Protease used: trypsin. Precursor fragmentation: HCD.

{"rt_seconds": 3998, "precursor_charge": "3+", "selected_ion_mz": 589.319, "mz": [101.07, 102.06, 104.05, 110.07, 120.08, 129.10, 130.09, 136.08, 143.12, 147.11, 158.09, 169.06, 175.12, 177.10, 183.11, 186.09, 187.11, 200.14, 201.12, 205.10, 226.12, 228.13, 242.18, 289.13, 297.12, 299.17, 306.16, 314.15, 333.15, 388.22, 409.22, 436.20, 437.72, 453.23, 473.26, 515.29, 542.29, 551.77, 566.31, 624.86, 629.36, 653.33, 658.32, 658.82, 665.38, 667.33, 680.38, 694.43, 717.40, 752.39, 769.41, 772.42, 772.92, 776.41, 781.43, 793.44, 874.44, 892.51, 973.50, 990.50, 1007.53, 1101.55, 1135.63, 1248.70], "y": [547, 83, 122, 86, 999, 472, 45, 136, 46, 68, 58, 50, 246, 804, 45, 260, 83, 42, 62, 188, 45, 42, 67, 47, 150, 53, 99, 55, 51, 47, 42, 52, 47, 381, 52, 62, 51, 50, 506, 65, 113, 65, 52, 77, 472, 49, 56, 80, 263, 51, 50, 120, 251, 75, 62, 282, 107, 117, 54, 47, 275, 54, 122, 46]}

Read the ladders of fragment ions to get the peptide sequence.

For the precursor at m/z 589.319 in charge state 3+, the neutral mass is 1764.935 Da.

y ladder, starting at 19.018 for water plus a proton, read from the C-terminus:
y1 175.12: +156.10 = R
y2 306.16: +131.04 = M
y3 453.23: +147.07 = F
y4 566.31: +113.08 = L/I
y5 665.38: +99.07 = V
y6 793.44: +128.06 = Q
y7 892.51: +99.07 = V
y8 1007.53: +115.02 = D
y9 1135.63: +128.10 = K
y10 1248.70: +113.07 = L/I
Subtract the last y ion from the whole peptide (MH+): 517.24 = a stretch of undetermined residues

From a start of one proton (1.007), the b ions read from the N-terminal end:
b2 205.10: +204.09 = perhaps F + G (order unknown)
b3 333.15: +128.05 = Q
b? 874.44: +541.29 = a stretch of undetermined residues
b? 973.50: +99.06 = V

Between the cleavages of b 333.15 and y 1248.70, by the precursor mass: 185.10 = perhaps A + N, or G + K, or G + Q (order unknown)

The steps fix {204.09}Q{185.10}LKDVQVLFMR, where a mass stands for residues that they leave open. L is written for L/I.

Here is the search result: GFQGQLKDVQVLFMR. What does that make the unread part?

GF accounts for the 204.09 gap (calc. 204.090).
GQ accounts for the 185.10 gap (calc. 185.080).
Total: 1764.935 Da calculated, 1764.935 Da from the precursor.

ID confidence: very strong
Matched peaks: [(101.07, "Imm-Q"), (104.05, "Imm-M"), (120.08, "Imm-F"), (158.09, "y1-NH3"), (175.12, "y1"), (177.10, "a2"), (186.09, "internal-QG"), (200.14, "internal-VQ-CO"), (205.10, "b2"), (228.13, "internal-VQ"), (242.18, "internal-LK"), (289.13, "y2-NH3"), (299.17, "internal-GQL"), (306.16, "y2"), (314.15, "internal-QGQ"), (333.15, "b3"), (436.20, "y3-NH3"), (437.72, "b8(2+)"), (453.23, "y3"), (542.29, "b10-H2O(2+)"), (566.31, "y4"), (624.86, "y10(2+)"), (665.38, "y5"), (680.38, "y11-NH3(2+)"), (717.40, "y12(2+)"), (772.42, "y13-H2O(2+)"), (772.92, "y13-NH3(2+)"), (776.41, "y6-NH3"), (781.43, "y13(2+)"), (793.44, "y6"), (874.44, "b8"), (892.51, "y7"), (973.50, "b9"), (990.50, "y8-NH3"), (1007.53, "y8"), (1135.63, "y9"), (1248.70, "y10")]